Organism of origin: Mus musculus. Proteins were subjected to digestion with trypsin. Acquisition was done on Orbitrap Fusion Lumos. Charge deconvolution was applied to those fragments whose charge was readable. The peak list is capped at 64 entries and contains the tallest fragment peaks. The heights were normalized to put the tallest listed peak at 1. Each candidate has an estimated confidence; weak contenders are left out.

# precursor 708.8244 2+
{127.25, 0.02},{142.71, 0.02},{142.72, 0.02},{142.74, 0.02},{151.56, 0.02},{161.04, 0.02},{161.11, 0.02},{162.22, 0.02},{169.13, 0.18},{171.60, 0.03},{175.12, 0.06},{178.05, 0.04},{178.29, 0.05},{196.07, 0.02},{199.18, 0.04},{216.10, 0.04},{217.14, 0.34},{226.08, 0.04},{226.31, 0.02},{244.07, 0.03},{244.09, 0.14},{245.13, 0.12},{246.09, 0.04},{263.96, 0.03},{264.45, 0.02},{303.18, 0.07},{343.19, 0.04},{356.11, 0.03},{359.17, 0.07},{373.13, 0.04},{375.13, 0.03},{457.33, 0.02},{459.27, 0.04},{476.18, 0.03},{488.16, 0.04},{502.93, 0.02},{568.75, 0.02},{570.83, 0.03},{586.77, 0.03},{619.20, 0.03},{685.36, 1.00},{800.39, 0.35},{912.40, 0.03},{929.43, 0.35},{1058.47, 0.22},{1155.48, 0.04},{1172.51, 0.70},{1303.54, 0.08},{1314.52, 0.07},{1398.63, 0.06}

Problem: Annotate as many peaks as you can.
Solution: 685.36 (y5), 1172.51 (y9), 800.39 (y6), 929.43 (y7), 217.14 (a2), 1058.47 (y8), 244.09 (int. NE), 245.13 (b2), 359.17 (b3), 303.18 (y2), 175.12 (y1), 246.09 (int. MN), 1155.48 (y9-NH3), 459.27 (y3), 343.19 (y5++), 216.10 (int. NE-CO), 373.13 (int. NEE), 226.08 (int. NE-H2O), 375.13 (int. MNE), 586.77 (y9++), 912.40 (y7-NH3)

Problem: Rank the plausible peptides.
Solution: IMNEEDPEK(fo)QR
Certainty: very likely